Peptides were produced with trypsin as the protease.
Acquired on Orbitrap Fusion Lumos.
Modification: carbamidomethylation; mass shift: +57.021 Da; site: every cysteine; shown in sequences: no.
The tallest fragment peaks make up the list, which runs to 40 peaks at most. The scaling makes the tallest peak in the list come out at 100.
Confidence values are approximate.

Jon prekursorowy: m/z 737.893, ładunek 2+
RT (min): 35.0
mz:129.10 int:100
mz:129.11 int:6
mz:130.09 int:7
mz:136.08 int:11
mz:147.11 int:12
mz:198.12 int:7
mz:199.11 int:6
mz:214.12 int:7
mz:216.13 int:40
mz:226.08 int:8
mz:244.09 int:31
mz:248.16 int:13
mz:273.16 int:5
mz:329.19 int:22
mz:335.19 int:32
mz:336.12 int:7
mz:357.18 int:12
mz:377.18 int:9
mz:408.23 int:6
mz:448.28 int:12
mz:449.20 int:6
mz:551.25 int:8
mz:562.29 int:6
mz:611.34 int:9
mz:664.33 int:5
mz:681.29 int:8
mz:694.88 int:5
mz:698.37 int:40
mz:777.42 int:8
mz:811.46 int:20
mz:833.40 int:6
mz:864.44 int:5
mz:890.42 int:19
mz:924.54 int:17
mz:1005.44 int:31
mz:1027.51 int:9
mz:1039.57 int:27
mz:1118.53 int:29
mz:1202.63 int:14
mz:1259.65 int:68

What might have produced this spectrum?
SKGYDLISYISTK
Conf.: 0.99

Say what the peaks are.
147.11 (y1) | 248.16 (y2) | 335.19 (y3) | 448.28 (y4) | 611.34 (y5) | 698.37 (y6) | 811.46 (y7) | 924.54 (y8) | 1039.57 (y9) | 1202.63 (y10) | 1259.65 (y11) | 216.13 (b2) | 273.16 (b3) | 551.25 (b5) | 664.33 (b6) | 777.42 (b7) | 864.44 (b8) | 1027.51 (b9) | 129.10 (y1-H2O) | 130.09 (y1-NH3) | 198.12 (b2-H2O) | 199.11 (b2-NH3) | 562.29 (b10-NH3++) | 336.12 (int(GYD)) | 449.20 (int(GYDL)) | 136.08 (Y immonium)

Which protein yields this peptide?
Acyl-(Acyl carrier protein)-like protein (Fjoh_0320, A5FN71), residues 88 to 100.

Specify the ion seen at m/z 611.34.
Ion: y5. m/z: 611.34. Corresponds to the last 5 residues (YISTK), charge 1+.